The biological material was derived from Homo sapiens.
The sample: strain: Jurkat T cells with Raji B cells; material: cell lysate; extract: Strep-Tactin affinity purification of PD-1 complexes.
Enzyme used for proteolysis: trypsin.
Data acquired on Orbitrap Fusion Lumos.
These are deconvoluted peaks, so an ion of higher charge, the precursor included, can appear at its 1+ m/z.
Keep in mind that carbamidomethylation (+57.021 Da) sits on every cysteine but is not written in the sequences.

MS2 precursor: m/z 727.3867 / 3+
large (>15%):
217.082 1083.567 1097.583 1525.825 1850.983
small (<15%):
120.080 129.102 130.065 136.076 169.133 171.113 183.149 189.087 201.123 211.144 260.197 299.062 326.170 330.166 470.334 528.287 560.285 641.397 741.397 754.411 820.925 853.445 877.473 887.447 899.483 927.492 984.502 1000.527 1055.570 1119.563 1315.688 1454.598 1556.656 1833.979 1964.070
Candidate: SELPLDPLPVPTEEGNPLLK and a sodium ion in place of a proton (+21.982 Da), position not fixed by the fragments
Conf.: 0.90
Organism: Homo sapiens
Neutral mass: 2179.138 Da
What each peak is: 260.197 y2, 470.334 y4, 641.397 y6, 899.483 y8, 1000.527 y9, 1097.583 y10, 820.925 y15(2+), 877.473 y16(2+), 1850.983 y17, 1964.070 y18, 217.082 b2, 330.166 b3, 887.447 b8, 984.502 b9, 1083.567 b10, 129.102 y1-H2O, 189.087 a2, 1055.570 a10, 183.149 internal LP-CO, 211.144 internal LP